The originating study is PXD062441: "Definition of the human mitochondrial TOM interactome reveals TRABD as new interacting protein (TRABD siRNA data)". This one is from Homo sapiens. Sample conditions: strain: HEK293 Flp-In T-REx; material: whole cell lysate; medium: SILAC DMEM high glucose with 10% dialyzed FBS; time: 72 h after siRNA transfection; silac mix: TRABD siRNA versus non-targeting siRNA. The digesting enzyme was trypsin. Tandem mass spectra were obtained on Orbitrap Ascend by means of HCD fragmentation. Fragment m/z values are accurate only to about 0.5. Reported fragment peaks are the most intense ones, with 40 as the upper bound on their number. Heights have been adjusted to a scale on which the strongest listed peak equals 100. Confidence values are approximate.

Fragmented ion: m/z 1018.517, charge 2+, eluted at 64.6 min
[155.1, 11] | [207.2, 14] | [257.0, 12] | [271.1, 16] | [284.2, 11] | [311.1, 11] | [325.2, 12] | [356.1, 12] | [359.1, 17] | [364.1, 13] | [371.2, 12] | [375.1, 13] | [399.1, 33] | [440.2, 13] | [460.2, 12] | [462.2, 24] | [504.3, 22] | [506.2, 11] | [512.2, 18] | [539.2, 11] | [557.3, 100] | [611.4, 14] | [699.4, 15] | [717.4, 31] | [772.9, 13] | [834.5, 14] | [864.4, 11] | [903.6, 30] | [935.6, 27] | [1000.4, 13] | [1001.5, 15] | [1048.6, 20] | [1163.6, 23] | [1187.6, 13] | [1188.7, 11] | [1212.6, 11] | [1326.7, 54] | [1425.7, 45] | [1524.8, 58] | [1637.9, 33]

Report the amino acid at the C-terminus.
Arginine, i.e. R.

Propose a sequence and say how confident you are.
GAQAAIVVYDITNTDTFAR(+10) [99%]

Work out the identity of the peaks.
257.0 [b3], 311.1 [b4-NH3], 371.2 [a5], 399.1 [b5], 504.3 [y4], 512.2 [b6], 611.4 [b7], 834.5 [y7], 935.6 [y8], 1048.6 [y9], 1163.6 [y10], 1326.7 [y11], 1425.7 [y12], 1524.8 [y13], 1637.9 [y14]

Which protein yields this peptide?
Ras-related protein Rab-5C (RAB5C, P51148), residues 93 to 111.